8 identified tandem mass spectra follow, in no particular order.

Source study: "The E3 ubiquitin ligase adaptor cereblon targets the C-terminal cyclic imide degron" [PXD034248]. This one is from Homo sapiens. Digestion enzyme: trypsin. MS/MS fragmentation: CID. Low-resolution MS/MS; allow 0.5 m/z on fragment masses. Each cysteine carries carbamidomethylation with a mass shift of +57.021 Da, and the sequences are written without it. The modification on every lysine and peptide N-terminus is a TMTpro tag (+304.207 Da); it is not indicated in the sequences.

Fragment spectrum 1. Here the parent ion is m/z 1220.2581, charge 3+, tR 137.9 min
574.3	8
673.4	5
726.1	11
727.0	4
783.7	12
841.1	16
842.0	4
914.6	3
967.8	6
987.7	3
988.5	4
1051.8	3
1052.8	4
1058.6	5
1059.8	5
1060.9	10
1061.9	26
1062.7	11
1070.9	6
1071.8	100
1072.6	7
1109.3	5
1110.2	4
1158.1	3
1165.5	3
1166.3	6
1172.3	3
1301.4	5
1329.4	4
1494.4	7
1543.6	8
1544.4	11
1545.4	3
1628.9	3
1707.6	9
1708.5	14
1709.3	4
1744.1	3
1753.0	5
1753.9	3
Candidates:
* VGPDTERIYDDDFFQNLDGVANALDNVDAR (prob. 99%)
Calculated monoisotopic mass: 3657.7508 Da
Mass error: +0.5 ppm
Backbone bonds with an ion: 12 of 29
Ions assigned: b12++ 841.1, b11++ 783.7, b10++ 726.1, y28-H2O+++ 1060.9, b28++ 1707.6, b25++ 1543.6, y5+ 574.3, b7+ 1059.8, b4+ 673.4, b16++ 1109.3, y10+ 1058.6, b20++ 1301.4, y9+ 987.7, b13++ 914.6, b17++ 1165.5

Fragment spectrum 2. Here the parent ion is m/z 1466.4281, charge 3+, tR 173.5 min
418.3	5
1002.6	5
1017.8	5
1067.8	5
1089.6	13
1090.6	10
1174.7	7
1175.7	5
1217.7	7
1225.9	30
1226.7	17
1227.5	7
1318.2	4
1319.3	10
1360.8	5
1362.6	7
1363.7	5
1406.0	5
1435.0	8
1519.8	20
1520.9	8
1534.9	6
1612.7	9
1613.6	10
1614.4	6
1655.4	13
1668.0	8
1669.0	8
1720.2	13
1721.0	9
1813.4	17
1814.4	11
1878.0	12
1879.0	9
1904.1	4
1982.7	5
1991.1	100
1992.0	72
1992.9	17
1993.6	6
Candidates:
* LPEEWSQWLGGSSWPGYVRPLPPAAIESPAVAAPAYSR (prob. 90%)
Calculated monoisotopic mass: 4396.2605 Da
Mass error: +0.4 ppm
Backbone bonds with an ion: 11 of 37
Ions assigned: y24++ 1225.9, y11+ 1089.6, y33++ 1720.2, y19+ 1878.0, y11+ iso1 1090.6, y31++ 1612.7, y19+ iso1 1879.0, y17+ 1668.0, y17+ iso1 1669.0, y26++ 1362.6, b7+ 1174.7, b8+ 1360.8, b1+ 418.3, y10+ 1002.6, y20++ 1017.8, b7+ iso1 1175.7

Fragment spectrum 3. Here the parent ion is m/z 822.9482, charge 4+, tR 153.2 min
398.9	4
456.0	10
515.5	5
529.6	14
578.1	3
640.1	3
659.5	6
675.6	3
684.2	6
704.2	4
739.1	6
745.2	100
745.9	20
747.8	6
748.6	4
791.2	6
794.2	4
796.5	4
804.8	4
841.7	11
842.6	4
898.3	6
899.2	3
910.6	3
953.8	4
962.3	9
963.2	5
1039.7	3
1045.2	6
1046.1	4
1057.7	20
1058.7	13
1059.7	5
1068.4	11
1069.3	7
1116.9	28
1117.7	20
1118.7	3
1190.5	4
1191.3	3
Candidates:
* QLLHNFPPDQLTSSGAPFWSGPKR (prob. 99%)
Calculated monoisotopic mass: 3287.7701 Da
Mass error: -1.9 ppm
Backbone bonds with an ion: 9 of 23
Ions assigned: y18+++ 745.2, y18++ 1116.9, b6+ 1057.7, b6++ 529.6, b6+ iso1 1058.7, y17++ 1068.4, y13++ 841.7, b5++ 456.0, y15++ 962.3, y12++ 791.2, b3+ 659.5, b4+ 796.5, b4++ 398.9, b5+ 910.6, y8++ 640.1

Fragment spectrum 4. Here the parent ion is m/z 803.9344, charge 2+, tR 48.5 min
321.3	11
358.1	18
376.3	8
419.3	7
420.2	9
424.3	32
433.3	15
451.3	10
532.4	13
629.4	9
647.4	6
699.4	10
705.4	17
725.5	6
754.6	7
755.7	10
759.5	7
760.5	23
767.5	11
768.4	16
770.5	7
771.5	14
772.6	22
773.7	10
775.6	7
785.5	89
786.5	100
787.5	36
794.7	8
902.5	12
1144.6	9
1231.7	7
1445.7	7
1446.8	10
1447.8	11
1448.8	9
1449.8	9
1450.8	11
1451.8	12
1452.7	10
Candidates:
* ASPNVEAPQPHR (prob. 90%)
Calculated monoisotopic mass: 1605.8548 Da
Mass error: -0.3 ppm
Backbone bonds with an ion: 3 of 11
Ions assigned: y6+ 705.4, a3+ 532.4, b6+ 902.5, b5-H2O+ 755.7, y10+ 1144.6, parent-H2O++ 794.7, b1+ 376.3, y11+ 1231.7

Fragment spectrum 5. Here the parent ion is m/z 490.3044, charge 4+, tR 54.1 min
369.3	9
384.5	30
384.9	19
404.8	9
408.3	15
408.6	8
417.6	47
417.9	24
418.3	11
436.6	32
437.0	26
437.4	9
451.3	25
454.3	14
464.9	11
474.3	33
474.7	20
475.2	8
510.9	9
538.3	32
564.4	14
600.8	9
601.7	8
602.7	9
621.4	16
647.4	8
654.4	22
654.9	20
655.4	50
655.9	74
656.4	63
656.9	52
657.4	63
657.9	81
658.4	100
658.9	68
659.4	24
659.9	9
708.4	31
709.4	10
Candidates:
* KLAVGDNNSK (prob. 90%)
Calculated monoisotopic mass: 1957.1778 Da
Mass error: +5.4 ppm
Backbone bonds with an ion: 3 of 9
Ions assigned: y2+ 538.3, y1+ 451.3, b1++ 369.3

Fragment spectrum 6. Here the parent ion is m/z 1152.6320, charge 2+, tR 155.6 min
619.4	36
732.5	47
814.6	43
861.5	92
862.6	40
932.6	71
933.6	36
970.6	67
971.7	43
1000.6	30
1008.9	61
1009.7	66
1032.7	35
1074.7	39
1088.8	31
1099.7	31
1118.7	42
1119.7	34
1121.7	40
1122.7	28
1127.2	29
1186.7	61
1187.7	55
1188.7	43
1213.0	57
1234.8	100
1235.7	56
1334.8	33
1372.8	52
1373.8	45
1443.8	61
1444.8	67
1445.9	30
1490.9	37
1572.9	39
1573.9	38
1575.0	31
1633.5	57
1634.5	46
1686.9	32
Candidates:
* SNILEAWSEGVALLQDVR (prob. 90%)
Calculated monoisotopic mass: 2303.2446 Da
Mass error: +2.1 ppm
Backbone bonds with an ion: 8 of 17
Ions assigned: b5+ 861.5, b6+ 932.6, y9+ 970.6, y13+ iso1 1444.8, y11+ 1186.7, y13+ 1443.8, y11+ iso1 1187.7, y12+ 1372.8, b4+ 732.5, y12+ iso1 1373.8, y7+ 814.6, y9+ iso1 971.7, b7+ 1118.7, b5+ iso1 862.6, y14+ 1572.9, y14+ iso1 1573.9, b11+ 1490.9, b6+ iso1 933.6, b3+ 619.4, b7+ iso1 1119.7, b9+ 1334.8, y10+ 1099.7

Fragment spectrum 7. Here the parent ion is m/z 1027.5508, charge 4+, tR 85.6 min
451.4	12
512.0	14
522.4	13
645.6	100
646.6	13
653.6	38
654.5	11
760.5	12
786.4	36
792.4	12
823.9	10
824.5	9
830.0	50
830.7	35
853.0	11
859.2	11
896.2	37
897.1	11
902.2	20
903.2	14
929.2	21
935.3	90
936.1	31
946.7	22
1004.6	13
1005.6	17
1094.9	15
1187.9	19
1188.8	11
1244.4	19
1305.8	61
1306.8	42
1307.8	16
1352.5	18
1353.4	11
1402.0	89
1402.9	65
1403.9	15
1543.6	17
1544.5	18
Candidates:
* VSGPDPKPGSNCSPAQSVLSEVPSVPTNGMAK (prob. 90%)
Calculated monoisotopic mass: 4106.1598 Da
Mass error: +3.5 ppm
Backbone bonds with an ion: 11 of 31
Ions assigned: b4+ or b7++ 645.6, b22++ 1402.0, y10+ 1305.8, y10+ iso1 1306.8, y3+ 653.6, b13++ 946.7, b18++ 1187.9, b19++ 1244.4, b21++ or y24-H2O++ 1352.5, y7-NH3+ 1005.6, b25++ 1543.6, b16++ 1094.9, y7++ 512.0, y7-H2O+ 1004.6, y2+ 522.4, b5+ 760.5, y1+ 451.4, y3+ iso1 654.5, y5+ 824.5

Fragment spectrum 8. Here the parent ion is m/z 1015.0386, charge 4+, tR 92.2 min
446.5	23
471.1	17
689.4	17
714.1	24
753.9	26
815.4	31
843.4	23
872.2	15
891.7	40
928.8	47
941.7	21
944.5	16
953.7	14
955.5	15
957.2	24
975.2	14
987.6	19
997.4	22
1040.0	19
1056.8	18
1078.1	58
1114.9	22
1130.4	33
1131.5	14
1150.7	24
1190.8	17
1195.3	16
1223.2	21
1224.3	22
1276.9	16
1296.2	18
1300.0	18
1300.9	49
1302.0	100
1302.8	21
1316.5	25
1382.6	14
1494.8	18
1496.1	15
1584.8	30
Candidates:
* AVTLHDQGTAQWADLSSQFYLREEDIGKNR (prob. 90%)
Calculated monoisotopic mass: 4056.0950 Da
Mass error: +7.5 ppm
Backbone bonds with an ion: 11 of 29
Ions assigned: y25+++ 1078.1, y5+ 891.7, y16++ 1130.4, a12+ 1584.8, y16+++ 753.9, y19++ 1316.5, b11++ 714.1, y5++ 446.5, b6+ 941.7, y18++ 1223.2, y23++ 1494.8, b4+ 689.4, y28+++ 1195.3, y21+++ 944.5, b23+++ 975.2